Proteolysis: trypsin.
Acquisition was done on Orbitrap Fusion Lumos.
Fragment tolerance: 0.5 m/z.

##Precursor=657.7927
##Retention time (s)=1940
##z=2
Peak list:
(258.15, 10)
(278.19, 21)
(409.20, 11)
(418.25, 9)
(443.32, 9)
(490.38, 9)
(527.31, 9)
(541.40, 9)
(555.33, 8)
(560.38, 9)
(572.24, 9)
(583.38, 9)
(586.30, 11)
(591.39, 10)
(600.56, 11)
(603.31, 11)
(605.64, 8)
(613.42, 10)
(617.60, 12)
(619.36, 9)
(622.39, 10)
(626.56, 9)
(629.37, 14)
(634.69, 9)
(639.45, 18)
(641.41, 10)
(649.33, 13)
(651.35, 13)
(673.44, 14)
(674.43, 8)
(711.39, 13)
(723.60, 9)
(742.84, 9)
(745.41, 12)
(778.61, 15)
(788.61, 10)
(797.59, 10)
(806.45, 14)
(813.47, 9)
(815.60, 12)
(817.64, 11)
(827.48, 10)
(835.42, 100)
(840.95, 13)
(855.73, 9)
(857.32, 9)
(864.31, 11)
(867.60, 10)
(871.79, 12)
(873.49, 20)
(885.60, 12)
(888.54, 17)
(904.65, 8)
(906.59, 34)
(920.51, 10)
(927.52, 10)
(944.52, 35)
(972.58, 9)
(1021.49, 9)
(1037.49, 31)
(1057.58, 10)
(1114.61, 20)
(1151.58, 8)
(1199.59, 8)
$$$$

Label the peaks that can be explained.
b2 (278.19), b3 (409.20), y7++ (418.25), y5 (591.39), y7 (835.42), y8 (906.59), y9 (1037.49), y10 (1151.58)

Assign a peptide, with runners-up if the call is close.
YNMAPFSVDDR (near certain, 98%)

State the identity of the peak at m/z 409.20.
mz=409.20; ion=b3; description=the first 3 residues (YNM), charge 1+

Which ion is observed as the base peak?
The ion observed at m/z 835.42 is y7. It represents the last 7 residues (PFSVDDR), charge 1+.

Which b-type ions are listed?
b2 and b3.